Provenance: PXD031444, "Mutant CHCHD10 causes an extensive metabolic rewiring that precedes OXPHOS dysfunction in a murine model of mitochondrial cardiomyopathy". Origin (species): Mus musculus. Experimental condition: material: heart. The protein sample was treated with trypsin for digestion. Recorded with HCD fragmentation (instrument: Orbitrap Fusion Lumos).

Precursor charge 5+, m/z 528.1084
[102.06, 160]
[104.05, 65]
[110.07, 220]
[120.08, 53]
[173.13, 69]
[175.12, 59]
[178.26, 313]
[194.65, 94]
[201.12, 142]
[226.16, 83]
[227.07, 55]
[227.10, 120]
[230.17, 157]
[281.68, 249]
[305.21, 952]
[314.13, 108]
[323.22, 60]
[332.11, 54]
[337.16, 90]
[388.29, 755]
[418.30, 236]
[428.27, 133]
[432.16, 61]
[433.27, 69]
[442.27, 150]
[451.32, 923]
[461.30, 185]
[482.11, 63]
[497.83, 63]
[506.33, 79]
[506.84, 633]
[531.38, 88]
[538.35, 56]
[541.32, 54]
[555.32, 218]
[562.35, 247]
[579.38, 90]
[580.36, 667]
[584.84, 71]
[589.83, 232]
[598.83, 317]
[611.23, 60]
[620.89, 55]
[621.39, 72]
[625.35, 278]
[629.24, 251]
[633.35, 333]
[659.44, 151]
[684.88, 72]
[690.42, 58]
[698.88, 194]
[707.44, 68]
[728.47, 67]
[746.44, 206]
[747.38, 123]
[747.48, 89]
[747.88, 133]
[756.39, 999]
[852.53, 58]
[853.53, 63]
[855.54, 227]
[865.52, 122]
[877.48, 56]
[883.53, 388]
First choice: [TMTpro]-LIQSHPESAEDLK[TMTpro]EK[TMTpro] (prob. 0.99)
Modifications: a TMTpro tag on the N-terminus, a TMTpro tag on K13 and a TMTpro tag on K15
Calculated mass: 2635.5003 Da
Error: +2.0 ppm
Explained intensity: 70%
Cleavages seen: 11 of 14
Taxon: Mus musculus
Observed mass: 2635.506 Da
Assignments:
imm. E 102.06
imm. H 110.07
y1(2+) 226.16
internal PE 227.10
y2-H2O(2+) 281.68
whole tag 305.21
internal PES 314.13
b1 418.30
b5-H2O(2+) 433.27
b5(2+) 442.27
y1 451.32
y3-H2O(2+) 497.83
y3(2+) 506.84
b2 531.38
b7(2+) 555.32
y2-H2O 562.35
y2 580.36
b8-H2O(2+) 589.83
b8(2+) 598.83
y5(2+) 620.89
y5(2+)+i 621.39
b9-H2O(2+) 625.35
internal PESAED 629.24
b3 659.44
b10(2+) 698.88
b4-H2O 728.47
b11-H2O(2+) 747.38
b11-NH3(2+) 747.88
b11(2+) 756.39
a5 855.54
b5-H2O 865.52
b5 883.53